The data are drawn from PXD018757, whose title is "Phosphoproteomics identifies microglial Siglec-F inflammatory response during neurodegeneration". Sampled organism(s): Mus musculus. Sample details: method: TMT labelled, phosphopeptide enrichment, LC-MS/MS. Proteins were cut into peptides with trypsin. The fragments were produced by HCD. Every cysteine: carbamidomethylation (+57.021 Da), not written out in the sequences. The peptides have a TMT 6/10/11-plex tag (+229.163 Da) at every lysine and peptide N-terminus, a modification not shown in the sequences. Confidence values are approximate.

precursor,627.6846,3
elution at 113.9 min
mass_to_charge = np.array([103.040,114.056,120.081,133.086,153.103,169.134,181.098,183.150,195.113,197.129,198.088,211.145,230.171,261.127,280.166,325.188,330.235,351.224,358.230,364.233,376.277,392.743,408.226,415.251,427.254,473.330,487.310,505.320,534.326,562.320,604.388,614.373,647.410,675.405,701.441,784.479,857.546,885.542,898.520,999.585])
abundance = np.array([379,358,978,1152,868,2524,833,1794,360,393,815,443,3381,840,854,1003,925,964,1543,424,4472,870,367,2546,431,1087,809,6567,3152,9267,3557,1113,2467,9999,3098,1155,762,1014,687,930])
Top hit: QGFLPLNT(ph)PVEK, probability 99%
Molecular formula: C78[13C]8H140N17[15N]2O25P | Calculated mass: 1880.0214 Da | Matched intensity: 87% | Bonds covered: 10 of 11 | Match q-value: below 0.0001 | Protein: RIMS-binding protein 2 (Rimbp2, Q80U40) | Position in protein: 948-959 | Measured neutral mass: 1880.032 Da | Order not fixed by the main ion series: P5-L6
Marked peaks:
120.081  F immonium
169.134  internal PV-CO
183.150  internal LP-CO
197.129  internal PV
211.145  internal LP
230.171  cleaved tag
325.188  internal PLN
330.235  a1
351.224  y4^2+
358.230  b1
376.277  y1
392.743  y5-H3PO4^2+
415.251  b2
487.310  y2-H2O
505.320  y2
534.326  a3
562.320  b3
604.388  y3
647.410  a4
675.405  b4
701.441  y4
784.479  y5-H3PO4
857.546  a6
885.542  b6
898.520  y6-H3PO4
999.585  b7